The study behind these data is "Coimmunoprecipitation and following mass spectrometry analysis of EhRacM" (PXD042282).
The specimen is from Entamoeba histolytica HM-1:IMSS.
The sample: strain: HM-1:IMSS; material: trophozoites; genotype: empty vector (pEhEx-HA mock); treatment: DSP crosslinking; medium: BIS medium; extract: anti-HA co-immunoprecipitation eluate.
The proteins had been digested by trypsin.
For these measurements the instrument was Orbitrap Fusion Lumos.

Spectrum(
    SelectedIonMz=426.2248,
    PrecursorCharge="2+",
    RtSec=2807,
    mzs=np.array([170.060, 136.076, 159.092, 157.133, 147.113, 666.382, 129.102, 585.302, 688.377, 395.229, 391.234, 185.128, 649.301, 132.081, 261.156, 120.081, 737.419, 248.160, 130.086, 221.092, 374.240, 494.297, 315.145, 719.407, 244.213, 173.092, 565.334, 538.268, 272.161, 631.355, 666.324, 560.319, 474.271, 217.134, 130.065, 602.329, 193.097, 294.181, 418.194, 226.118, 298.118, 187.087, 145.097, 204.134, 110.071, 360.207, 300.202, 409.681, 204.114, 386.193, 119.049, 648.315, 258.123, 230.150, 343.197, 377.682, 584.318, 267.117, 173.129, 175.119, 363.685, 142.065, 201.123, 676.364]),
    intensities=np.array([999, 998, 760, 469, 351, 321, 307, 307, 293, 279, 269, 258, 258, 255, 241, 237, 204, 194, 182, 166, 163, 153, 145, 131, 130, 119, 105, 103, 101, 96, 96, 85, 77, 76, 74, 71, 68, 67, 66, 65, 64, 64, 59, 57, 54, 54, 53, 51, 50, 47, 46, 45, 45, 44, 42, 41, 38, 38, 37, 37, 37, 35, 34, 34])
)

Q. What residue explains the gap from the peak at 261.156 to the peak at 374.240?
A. For a gap of 113.084, the match is leucine or isoleucine (L/I), with residue mass 113.084.

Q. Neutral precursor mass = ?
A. First m/z − 1.00728, then × 2: 850.435 Da.

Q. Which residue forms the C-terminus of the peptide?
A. The residue is lysine (K).

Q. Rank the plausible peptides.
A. YGAWIGGK
Chance of being right: 0.99
Other candidates: none in contention

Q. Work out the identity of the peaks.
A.
129.102,y(1)-H2O+
130.086,y(1)-NH3+
136.076,Imm-Y
147.113,y(1)+
159.092,Imm-W
193.097,a(2)+
204.134,y(2)+
221.092,b(2)+
261.156,y(3)+
315.145,int. GAW
374.240,y(4)+
560.319,y(5)+
631.355,y(6)+
648.315,b(6)+
688.377,y(7)+
Likely also present: LATAVFTK [z=2] - b(2)+ 185.128, y(2)+ 248.160, y(3)+ 395.229, y(4)+ 494.297, y(5)+ 565.334, y(6)+ 666.382, y(7)+ 737.419